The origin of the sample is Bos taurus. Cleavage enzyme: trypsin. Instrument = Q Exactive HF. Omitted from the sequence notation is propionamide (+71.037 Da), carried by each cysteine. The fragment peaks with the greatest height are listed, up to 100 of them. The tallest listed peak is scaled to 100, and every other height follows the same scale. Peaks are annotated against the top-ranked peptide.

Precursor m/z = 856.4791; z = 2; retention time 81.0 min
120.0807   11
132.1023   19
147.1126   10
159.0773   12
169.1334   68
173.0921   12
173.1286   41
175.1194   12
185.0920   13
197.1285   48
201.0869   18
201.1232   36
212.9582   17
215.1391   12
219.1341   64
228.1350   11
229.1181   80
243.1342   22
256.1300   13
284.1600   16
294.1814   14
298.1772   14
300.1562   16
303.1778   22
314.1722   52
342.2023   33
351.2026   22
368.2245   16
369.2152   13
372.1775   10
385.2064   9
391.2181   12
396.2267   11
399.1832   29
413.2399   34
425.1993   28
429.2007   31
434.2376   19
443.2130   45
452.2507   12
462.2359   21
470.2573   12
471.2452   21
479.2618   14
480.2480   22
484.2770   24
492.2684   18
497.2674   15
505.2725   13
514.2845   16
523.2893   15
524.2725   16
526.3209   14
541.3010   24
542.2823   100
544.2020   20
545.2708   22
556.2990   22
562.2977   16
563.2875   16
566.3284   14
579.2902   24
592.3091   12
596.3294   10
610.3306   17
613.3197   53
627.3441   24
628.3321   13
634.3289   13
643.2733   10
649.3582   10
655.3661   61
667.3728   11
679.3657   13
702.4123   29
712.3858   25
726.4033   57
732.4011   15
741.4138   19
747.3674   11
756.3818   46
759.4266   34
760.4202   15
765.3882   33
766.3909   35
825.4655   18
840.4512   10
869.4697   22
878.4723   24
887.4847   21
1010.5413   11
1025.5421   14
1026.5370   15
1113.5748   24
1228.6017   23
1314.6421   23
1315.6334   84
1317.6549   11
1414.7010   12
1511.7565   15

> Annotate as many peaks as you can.
- y1 +L, 132.10
- y2 +S, 219.13
- y4 +TA, 391.22
- y5 +T, 492.27
- y8 +GPL, 759.43
- y9 +Q, 887.48
- b2 +VE, 229.12
- b3 +I, 342.20
- b4 +E, 471.25
- b5 +A, 542.28
- b6 +I, 655.37
- b7 +A, 726.40
- b8 +V, 825.47
- y8-H2O, 741.41
- y9-H2O, 869.47
- b5-H2O, 524.27
- a2, 201.12
- a5, 514.28
- int. IEA, 314.17
- int. GPLT, 369.22
- int. EIE, 372.18
- int. EAIA, 385.21
- int. QGPL, 396.23
- int. PLTT, 413.24
- int. EIEA, 443.21

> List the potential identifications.
#1 VEIEAIAVQGPLTTASL (99%)
Apparently also in the isolation window: SLPVSDSFLSVFEQR, 2+, precursor 855.94. Ions: y1 175.12, b3 298.18, y2 303.18, b5 484.28, y4 579.29, y6 765.39, y7 878.47, y8 1025.54